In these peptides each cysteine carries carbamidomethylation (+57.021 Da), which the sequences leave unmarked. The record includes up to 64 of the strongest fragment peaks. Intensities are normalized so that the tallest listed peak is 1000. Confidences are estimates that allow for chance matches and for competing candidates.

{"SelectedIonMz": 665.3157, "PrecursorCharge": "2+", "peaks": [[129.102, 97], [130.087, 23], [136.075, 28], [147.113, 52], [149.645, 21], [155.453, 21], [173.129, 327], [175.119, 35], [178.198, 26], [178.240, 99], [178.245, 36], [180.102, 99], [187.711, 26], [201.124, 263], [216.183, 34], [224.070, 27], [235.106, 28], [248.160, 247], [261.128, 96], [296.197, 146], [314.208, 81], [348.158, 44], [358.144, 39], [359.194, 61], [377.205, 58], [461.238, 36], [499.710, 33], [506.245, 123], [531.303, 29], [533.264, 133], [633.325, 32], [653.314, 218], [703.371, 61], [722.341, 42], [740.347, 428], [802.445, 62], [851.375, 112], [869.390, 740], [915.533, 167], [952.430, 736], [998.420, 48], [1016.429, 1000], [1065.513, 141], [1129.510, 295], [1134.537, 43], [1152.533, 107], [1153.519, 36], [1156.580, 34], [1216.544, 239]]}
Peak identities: {"y1-H2O": 129.10, "y1-NH3": 130.09, "y1": 147.11, "a2": 173.13, "b2": 201.12, "int. SF": 235.11, "y2": 248.16, "int. IM[Oxidation]": 261.13, "b3-H2O": 296.20, "b3": 314.21, "int. SIM[Oxidation]": 348.16, "y3-H2O": 359.19, "y3": 377.21, "b4": 461.24, "y8-H2O^2": 499.71, "y4": 506.25, "y5": 653.31, "y6-H2O": 722.34, "y6": 740.35, "y7-H2O": 851.38, "y7": 869.39, "y8-CH4SO": 952.43, "y8-H2O": 998.42, "y8": 1016.43, "y9-CH4SO": 1065.51, "y9": 1129.51, "y10": 1216.54}
Best hit: LSIM[Oxidation]ESFEETK, probability 99%
Formula: C57H92N12O22S
Theoretical neutral mass: 1328.6170 Da
Matched intensity: 83%
Bonds covered: 10 of 10
Source protein: SH3 domain-containing kinase-binding protein 1-like isoform X1 (LOC113500745, A0A7E5WB70)
Species: Trichoplusia ni
Precursor neutral mass: 1328.617 Da
Stretches of unproven order: none

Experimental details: Organisms in this study: Spodoptera frugiperda and Trichoplusia ni. Sample details: strain: High Five; material: cells; extract: tryptic peptides, high pH reversed-phase prefractionated; method: MaxQuant Andromeda peak list, HCD FTMS. The enzyme used for digestion was trypsin. Fragment peaks have been charge-reduced to 1+ wherever their charge could be determined.